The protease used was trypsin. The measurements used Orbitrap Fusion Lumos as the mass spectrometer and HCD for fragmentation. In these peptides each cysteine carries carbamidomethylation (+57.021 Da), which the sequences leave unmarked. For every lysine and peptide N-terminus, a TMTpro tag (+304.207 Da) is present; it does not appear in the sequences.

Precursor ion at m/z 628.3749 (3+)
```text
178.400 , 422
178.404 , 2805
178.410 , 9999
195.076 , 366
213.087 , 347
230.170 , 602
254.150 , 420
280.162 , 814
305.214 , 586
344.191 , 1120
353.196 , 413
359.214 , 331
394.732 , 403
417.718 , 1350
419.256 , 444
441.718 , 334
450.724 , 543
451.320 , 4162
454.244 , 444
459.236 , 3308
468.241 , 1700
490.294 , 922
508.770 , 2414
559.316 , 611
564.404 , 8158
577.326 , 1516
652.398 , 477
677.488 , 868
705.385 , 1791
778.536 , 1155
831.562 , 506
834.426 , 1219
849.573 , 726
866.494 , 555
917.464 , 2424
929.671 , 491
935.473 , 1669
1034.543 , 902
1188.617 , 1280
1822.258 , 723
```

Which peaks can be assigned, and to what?
y2 564.404, y1 451.320, b6-H2O 917.464, b4 705.385, b6 935.473, b3 577.326, b9-H2O 1188.617, b5 834.426, y4 778.536, b2 490.294, b7 1034.543, y3 677.488, y5 849.573, b3-H2O 559.316, intact tag 305.214, y5-H2O 831.562, b1 419.256

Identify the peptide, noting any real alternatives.
NASQETVATILK - 99%

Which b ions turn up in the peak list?
b1, b2, b3, b4, b5, b6 and b7.

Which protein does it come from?
InaD-like protein (PATJ, Q8NI35), residues 1590 to 1601.

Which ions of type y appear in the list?
y1, y2, y3, y4 and y5.